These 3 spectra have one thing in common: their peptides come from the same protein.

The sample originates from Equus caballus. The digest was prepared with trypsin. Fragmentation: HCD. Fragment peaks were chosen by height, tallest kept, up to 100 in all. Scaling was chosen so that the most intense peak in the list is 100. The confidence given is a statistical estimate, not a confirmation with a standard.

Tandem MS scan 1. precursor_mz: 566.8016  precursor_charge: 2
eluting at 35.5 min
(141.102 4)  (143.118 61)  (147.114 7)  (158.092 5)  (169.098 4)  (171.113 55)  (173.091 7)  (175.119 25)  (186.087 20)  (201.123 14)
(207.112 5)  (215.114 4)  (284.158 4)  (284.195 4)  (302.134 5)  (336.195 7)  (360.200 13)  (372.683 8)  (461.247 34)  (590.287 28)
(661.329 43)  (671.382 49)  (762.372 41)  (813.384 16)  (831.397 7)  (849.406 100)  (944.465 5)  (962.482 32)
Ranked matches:
1) AVISTAETGAGR | near certain
Ion assignments: 143.12: a2; 158.09: y1-NH3; 171.11: b2; 173.09: int. TA; 175.12: y1; 186.09: int. GAG; 201.12: int. IS; 215.11: y2-NH3; 284.20: b3; 302.13: int. TAE; 360.20: y4; 372.68: y8-H2O²⁺; 461.25: y5; 590.29: y6; 661.33: y7; 762.37: y8; 831.40: y9-H2O; 849.41: y9; 944.47: y10-H2O; 962.48: y10

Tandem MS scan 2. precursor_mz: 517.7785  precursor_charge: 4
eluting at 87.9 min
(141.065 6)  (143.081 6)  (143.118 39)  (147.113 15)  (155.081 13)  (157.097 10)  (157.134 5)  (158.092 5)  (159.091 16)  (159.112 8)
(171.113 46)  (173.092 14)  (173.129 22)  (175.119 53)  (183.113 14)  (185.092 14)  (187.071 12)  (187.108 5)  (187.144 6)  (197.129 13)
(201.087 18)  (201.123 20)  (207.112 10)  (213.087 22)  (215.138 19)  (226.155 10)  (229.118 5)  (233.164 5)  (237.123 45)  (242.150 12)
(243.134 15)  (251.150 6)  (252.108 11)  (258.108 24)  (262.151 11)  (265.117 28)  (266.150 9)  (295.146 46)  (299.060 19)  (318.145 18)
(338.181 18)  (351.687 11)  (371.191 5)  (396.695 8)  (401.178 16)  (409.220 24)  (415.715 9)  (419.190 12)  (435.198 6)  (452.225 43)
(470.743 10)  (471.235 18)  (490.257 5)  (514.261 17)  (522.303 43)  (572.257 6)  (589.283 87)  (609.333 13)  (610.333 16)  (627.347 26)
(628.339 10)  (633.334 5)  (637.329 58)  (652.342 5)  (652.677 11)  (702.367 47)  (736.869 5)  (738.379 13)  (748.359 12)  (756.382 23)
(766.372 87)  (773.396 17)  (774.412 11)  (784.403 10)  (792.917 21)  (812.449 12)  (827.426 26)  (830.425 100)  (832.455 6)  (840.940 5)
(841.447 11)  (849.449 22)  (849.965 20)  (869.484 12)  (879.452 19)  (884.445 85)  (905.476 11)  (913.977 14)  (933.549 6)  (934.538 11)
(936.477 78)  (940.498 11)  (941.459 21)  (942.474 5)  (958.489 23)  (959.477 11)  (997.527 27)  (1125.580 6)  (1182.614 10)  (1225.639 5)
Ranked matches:
1) LGAELIREDIQGALHNYR | near certain
Ion assignments: 143.12: a2; 158.09: y1-NH3; 171.11: b2; 175.12: y1; 242.15: b3; 258.11: int. GAE; 295.15: y4²⁺; 338.18: y2; 351.69: y5²⁺; 371.19: b4; 401.18: int. RED; 415.72: y7²⁺; 435.20: y3-NH3; 452.23: y3; 471.24: y8-NH3²⁺; 490.26: b9-H2O²⁺; 514.26: int. IRED; 572.26: y4-NH3; 589.28: y4; 633.33: y16³⁺; 652.34: y17³⁺; 652.68: y17³⁺ iso1; 702.37: y5; 756.38: y6-NH3; 773.40: y6; 784.40: y13-NH3²⁺; 792.92: y13²⁺; 830.43: y7; 840.94: y14-NH3²⁺; 849.45: y14²⁺; 913.98: y15²⁺; 940.50: y16-H2O²⁺; 941.46: y8-NH3; 958.49: y8; 997.53: b9
Likely co-fragmented peptide: VGIEDIFSR, 2+, precursor 518.28. Ions: 157.10: b2; 262.15: y2; 409.22: y3; 522.30: y4; 637.33: y5; 766.37: y6; 879.45: y7; 936.48: y8

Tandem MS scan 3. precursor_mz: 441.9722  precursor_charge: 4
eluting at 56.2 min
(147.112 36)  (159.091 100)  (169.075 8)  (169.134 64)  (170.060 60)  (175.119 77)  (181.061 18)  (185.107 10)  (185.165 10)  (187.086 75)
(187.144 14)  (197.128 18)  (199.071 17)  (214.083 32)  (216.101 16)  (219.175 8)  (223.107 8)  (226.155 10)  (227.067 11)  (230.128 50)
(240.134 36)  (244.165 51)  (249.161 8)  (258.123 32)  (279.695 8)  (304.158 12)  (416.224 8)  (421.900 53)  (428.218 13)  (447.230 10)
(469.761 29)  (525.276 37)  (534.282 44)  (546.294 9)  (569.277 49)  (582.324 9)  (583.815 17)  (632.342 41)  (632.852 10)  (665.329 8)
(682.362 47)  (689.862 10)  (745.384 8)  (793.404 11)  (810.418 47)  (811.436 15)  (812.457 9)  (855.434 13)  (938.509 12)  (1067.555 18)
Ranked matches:
1) AWEDPVEKQLQHER | near certain
Ion assignments: 159.09: imm W; 169.13: int. PV-CO; 175.12: y1; 197.13: int. PV; 230.13: a2; 258.12: b2; 304.16: y2; 421.90: y10³⁺; 469.76: y7²⁺; 525.28: y8-H2O²⁺; 534.28: y8²⁺; 569.28: y4; 582.32: int. PVEKQ; 583.82: y9²⁺; 632.34: y10²⁺; 665.33: y5-NH3; 682.36: y5; 689.86: y11²⁺; 810.42: y6; 938.51: y7; 1067.56: y8

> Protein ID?
Epidermal growth factor receptor kinase substrate 8-like protein 1 (EPS8L1, A0A9L0RE96).

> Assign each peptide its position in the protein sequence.
LGAELIREDIQGALHNYR (143-160), AVISTAETGAGR (199-210), AWEDPVEKQLQHER (436-449).

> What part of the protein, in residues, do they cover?
44 of the 717 residues, or 6%.